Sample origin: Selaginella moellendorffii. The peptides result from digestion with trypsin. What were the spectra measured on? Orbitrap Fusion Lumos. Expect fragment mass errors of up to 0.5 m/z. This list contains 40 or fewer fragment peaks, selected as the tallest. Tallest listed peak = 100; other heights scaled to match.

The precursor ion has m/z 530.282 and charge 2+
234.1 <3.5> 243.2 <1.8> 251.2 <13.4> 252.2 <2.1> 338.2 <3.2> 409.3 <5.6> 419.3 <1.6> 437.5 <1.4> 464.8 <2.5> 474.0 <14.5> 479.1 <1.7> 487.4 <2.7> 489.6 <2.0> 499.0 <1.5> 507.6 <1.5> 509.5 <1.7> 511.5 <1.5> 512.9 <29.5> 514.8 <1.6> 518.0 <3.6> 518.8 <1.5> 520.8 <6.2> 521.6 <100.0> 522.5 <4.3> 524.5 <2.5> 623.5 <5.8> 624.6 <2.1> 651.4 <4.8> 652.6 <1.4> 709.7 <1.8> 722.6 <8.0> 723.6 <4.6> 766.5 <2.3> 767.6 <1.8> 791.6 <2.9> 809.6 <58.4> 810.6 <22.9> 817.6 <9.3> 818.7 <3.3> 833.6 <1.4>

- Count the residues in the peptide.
  Residue count: 9.

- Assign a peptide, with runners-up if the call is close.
  LHSVVDSFR (99%)

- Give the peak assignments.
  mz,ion
251.2,b2
338.2,b3
409.3,y3
474.0,y8(2+)
521.6,p-H2O(2+)
524.5,y4
651.4,b6
652.6,b6 13C
722.6,y6
723.6,y6 13C
791.6,y7-H2O
809.6,y7
810.6,y7 13C

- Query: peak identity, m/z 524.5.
  For m/z 524.5, the assignment is y4: the last 4 residues (DSFR), charge 1+.

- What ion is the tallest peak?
  The peak at m/z 521.6 is assigned to p-H2O(2+), which represents the whole peptide after loss of water.

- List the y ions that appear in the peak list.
  y3, y4, y6, y7 and y8.

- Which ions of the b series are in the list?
  b2, b3 and b6.